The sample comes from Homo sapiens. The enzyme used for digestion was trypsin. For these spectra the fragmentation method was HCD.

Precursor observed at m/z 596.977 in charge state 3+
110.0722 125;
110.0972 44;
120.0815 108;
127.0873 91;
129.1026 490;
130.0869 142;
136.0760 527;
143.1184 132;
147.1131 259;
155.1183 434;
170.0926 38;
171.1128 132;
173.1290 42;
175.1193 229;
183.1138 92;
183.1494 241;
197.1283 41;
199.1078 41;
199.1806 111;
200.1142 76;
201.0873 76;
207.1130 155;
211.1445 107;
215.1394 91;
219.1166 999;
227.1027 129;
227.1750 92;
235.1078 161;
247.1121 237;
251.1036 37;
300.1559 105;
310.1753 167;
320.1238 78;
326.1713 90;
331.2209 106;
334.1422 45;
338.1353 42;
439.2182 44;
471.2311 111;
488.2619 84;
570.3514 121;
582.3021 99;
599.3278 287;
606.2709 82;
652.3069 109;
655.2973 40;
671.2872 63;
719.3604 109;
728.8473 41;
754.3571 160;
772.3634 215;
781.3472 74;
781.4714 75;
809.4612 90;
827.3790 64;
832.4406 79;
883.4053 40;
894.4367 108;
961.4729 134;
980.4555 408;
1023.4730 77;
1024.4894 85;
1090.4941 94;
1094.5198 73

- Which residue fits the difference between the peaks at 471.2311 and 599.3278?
  Gap: 128.0967 | Match: lysine (K) | Residue mass: 128.0950

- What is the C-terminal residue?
  K = lysine.

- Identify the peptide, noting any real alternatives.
  [Carbamyl]-RSPSKPLPEVTDEYK
How sure: 0.99

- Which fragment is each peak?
  129.1026 y1-H2O; 130.0869 y1-NH3; 136.0760 Imm-Y; 147.1131 y1; 200.1142 b1; 310.1753 y2; 326.1713 internal-PEV; 439.2182 y3; 471.2311 b4; 582.3021 b5-NH3; 599.3278 b5; 655.2973 y5; 671.2872 internal-PEVTDE; 754.3571 y6; 781.4714 a7; 809.4612 b7; 883.4053 y7; 980.4555 y8

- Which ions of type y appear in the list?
  y1, y2, y3, y5, y6, y7 and y8.

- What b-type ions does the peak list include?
  b1, b4, b5 and b7.